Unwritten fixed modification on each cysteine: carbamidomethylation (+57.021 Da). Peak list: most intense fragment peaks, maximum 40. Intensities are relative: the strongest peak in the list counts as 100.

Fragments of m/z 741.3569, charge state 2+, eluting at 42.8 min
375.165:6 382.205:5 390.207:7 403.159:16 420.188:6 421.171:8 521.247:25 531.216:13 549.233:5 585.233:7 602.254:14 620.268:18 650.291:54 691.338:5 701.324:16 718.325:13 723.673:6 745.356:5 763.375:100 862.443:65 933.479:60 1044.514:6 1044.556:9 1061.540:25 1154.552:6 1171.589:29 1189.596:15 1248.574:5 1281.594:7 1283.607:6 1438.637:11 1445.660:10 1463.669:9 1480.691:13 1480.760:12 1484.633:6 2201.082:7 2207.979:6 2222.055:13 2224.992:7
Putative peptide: EYQQAVLEMSQR [almost certain]
Mods: none
Molecular formula: C62H100N18O22S
Theoretical neutral mass: 1480.6980 Da
Intensity explained: 74%
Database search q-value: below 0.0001
Matched peaks: 390.207 is y3 | 521.247 is y4 | 650.291 is y5 | 763.375 is y6 | 862.443 is y7 | 933.479 is y8 | 1061.540 is y9 | 1189.596 is y10 | 421.171 is b3 | 549.233 is b4 | 620.268 is b5 | 1044.514 is y9-NH3 | 1171.589 is y10-H2O | 403.159 is b3-H2O | 531.216 is b4-H2O | 602.254 is b5-H2O | 701.324 is b6-H2O | 420.188 is int(YQQ)

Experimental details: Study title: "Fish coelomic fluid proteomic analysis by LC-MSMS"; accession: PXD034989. The proteins were cleaved with trypsin. The measurements were made on timsTOF Pro.